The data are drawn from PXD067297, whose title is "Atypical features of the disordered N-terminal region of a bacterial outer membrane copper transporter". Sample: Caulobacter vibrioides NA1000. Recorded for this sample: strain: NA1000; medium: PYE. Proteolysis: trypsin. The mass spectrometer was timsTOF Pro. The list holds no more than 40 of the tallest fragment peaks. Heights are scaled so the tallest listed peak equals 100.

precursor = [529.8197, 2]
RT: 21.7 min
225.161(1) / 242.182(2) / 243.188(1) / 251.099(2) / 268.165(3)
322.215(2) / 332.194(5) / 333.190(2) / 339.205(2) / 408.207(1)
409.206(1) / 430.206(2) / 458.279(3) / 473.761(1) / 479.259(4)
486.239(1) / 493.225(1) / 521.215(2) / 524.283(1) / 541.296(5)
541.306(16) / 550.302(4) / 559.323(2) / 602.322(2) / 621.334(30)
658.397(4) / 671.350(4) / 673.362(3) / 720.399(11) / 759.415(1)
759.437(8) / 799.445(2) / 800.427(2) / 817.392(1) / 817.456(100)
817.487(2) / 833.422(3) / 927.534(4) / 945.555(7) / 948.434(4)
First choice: LKPVAAFNAK (high)
Molecular formula: C50H83N13O12
Explained intensity: 68%
Source protein: Alkaline phosphatase (CCNA_02545, A0A0H3CCE1)
Species: Caulobacter vibrioides
Observed mass: 1057.625 Da
Peak assignments: {"y8": 817.456, "y6": 621.334, "y7": 720.399, "y9": 945.555, "y3": 332.194, "y5": 550.302, "y4": 479.259, "PVA internal": 268.165, "y8-NH3": 800.427, "PVAA internal": 339.205, "b3-NH3": 322.215, "b2": 242.182, "b2-NH3": 225.161}